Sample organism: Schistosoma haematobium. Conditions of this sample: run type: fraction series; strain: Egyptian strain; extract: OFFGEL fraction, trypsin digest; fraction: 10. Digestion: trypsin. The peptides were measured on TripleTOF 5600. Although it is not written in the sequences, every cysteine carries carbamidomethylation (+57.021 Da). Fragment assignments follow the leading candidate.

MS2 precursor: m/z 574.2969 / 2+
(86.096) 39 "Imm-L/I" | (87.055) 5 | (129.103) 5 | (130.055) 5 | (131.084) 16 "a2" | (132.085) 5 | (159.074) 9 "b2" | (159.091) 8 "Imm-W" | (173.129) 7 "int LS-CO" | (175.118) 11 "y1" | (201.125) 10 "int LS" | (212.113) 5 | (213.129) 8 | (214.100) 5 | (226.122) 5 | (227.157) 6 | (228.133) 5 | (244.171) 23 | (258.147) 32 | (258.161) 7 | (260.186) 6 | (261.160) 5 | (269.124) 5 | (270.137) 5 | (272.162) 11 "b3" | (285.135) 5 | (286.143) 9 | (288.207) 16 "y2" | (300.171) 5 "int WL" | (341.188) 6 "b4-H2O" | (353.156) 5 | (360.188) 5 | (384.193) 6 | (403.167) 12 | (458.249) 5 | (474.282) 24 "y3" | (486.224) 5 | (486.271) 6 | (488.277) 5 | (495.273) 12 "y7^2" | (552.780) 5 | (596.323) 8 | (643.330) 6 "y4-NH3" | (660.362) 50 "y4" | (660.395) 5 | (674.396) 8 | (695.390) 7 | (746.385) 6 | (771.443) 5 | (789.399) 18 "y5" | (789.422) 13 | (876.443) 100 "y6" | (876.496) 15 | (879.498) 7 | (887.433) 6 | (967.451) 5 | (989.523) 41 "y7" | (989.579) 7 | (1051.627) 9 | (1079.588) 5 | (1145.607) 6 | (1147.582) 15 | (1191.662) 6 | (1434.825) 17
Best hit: SALSEWWLR (very strong, 99%)
Chemical formula: C54H78N14O14
Theoretical neutral mass: 1146.5822 Da
Intensity explained: 53%
Precursor neutral mass: 1146.579 Da
Residues whose order the peaks leave open: S1-A2